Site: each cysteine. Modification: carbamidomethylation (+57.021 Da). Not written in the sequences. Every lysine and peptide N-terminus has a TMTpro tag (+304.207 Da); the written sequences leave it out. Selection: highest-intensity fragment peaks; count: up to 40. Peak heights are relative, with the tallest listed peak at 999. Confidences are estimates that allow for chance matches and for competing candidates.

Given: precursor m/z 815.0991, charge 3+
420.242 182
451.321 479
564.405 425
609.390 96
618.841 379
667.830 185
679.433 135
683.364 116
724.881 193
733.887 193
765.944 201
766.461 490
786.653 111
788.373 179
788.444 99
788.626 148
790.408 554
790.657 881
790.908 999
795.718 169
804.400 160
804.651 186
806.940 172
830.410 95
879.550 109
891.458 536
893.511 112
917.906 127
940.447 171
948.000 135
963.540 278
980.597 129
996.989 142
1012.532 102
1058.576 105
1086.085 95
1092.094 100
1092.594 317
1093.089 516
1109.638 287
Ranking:
* DAS(ph)KEDETISDIK, 0.99
Modifications: phosphorylation on S3
Calculated monoisotopic mass: 2442.2713 Da
Error: +1.7 ppm
From protein: Uncharacterized protein (PF3D7_1013200, Q8IJR3)
Protein positions: 332-344
Protein's organism: Plasmodium falciparum
Observed mass: 2442.275 Da
Stretches of unproven order: A2-S3, K4-D6
Peak identities: 891.458 b11-98(2+); 766.461 y4; 451.321 y1; 564.405 y2; 618.841 b6-98(2+); 1109.638 y7; 963.540 y12-98(2+); 733.887 b8-98(2+); 667.830 b6(2+); 420.242 b1; 940.447 b11(2+); 996.989 b12(2+); 679.433 y3; 948.000 b12-98(2+); 980.597 y6; 683.364 b7-98(2+); 893.511 y10(2+); 879.550 y5; 1012.532 y12(2+); 830.410 b9-18(2+)

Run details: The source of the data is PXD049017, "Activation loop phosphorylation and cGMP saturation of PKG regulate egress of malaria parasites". Taxon: Plasmodium falciparum 3D7. Sample details: strain: 3D7; material: schizonts; treatment: compound 2 for 2 h then washout for 15 min; extract: phosphopeptides (SMOAC TiO2 and Fe-NTA), high pH reversed-phase fraction; tmt mix: PKG-GFP control, pkg T695A and pkg T695E lines (rapamycin treated), 3 biological x 2 technical replicates; fraction: 4. The proteins were cleaved with trypsin. Tandem mass spectra were obtained on Orbitrap Eclipse by means of CID fragmentation.